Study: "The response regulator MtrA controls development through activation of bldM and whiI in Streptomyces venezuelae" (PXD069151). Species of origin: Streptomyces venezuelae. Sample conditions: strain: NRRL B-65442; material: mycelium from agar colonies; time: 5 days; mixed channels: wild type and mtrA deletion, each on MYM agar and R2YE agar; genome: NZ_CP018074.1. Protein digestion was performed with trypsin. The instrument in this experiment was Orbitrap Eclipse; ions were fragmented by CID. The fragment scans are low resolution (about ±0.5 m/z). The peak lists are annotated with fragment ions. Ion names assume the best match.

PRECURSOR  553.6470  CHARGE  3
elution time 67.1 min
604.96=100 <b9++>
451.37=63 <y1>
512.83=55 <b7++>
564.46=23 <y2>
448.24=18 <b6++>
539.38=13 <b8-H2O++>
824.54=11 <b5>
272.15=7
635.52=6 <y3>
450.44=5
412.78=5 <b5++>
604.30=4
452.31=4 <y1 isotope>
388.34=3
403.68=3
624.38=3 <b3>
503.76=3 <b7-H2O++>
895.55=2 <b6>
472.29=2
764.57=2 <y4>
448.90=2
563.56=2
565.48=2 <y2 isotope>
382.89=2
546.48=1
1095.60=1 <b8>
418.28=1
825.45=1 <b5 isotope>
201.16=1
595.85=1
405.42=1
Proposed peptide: (tmtpro)-DGM(ox)SLAEALK(tmtpro) [very strong]
Molecular formula: C59[13C]14H125N13[15N]4O23S
Monoisotopic mass: 1657.9206 Da
Mass error: -0.9 ppm
Share of listed intensity explained: 90%
Precursor neutral mass: 1657.919 Da